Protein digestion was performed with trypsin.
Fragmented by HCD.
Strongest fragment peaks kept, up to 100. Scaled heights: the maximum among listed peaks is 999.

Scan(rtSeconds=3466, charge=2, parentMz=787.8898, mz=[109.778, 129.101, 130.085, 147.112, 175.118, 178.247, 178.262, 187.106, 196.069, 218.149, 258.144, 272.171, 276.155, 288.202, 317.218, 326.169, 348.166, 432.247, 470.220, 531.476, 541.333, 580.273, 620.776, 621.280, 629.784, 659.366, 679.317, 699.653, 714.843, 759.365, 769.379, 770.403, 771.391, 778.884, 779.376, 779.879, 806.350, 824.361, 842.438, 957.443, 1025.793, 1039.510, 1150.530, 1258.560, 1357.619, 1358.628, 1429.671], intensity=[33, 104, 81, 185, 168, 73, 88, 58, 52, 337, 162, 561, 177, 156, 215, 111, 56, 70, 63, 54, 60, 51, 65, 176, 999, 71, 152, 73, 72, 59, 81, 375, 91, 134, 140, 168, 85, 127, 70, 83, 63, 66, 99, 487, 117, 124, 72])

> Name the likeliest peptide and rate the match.
1. RPTHYNTSWDVAK: 99%

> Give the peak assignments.
147.112	y1
218.149	y2
317.218	y3
432.247	y4
769.379	b6
957.443	b8
1258.560	b10
629.784	b10^2+
1357.619	b11
679.317	b11^2+
714.843	b12^2+
129.101	y1-H2O
130.085	y1-NH3
470.220	b8-H2O^2+
620.776	b10-H2O^2+
621.280	b10-NH3^2+
778.884	precursor-H2O^2+
779.376	precursor-NH3^2+
779.879	precursor-NH3^2+ M+1
1358.628	b11 M+1

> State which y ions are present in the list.
y1, y2, y3 and y4.